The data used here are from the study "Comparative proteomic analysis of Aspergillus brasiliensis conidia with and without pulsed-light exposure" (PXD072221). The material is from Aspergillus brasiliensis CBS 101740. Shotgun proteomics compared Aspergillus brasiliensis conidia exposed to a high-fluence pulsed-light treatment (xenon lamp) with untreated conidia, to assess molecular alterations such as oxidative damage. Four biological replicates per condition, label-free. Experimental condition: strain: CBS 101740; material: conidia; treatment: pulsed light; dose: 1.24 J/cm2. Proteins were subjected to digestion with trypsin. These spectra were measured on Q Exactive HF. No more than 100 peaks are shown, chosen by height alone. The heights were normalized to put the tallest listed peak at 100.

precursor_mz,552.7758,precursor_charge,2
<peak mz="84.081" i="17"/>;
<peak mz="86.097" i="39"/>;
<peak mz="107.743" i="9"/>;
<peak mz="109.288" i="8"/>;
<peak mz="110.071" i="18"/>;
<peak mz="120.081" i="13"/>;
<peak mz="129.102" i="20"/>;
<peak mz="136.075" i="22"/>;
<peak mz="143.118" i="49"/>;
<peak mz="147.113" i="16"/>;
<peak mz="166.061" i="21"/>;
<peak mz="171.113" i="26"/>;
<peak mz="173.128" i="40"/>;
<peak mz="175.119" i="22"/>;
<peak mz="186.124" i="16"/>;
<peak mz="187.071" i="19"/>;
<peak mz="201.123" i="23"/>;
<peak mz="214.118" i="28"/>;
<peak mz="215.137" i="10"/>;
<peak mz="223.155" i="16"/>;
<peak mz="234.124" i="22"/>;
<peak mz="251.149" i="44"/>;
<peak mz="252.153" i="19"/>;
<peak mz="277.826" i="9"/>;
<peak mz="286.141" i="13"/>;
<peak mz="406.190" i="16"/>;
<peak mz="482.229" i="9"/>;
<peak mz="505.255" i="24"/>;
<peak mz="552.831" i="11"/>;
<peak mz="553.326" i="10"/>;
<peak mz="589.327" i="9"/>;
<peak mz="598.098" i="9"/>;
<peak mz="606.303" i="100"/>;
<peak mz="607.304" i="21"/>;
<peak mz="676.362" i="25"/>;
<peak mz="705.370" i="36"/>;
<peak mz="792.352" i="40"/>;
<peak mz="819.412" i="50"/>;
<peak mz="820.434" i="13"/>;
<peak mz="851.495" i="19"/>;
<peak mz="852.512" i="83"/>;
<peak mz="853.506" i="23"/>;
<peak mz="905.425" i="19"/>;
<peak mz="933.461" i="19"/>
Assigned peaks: 175.119 is y1 +R, 406.190 is y3 +AC(+57.02), 505.255 is y4 +V, 606.303 is y5 +T, 705.370 is y6 +V, 819.412 is y7 +N, 187.071 is b2 +AD, 286.141 is b3 +V, 482.229 is b5-NH3, 607.304 is y5 isotope
Peptide candidates: {"ADVNVTVAC(+57.02)R": "99%"}
Mass error: -2.1 ppm; Explained intensity: 29%; Taxon: Aspergillus brasiliensis; Neutral mass: 1103.537 Da; Stretches of unproven order: A1-D2, A8-C9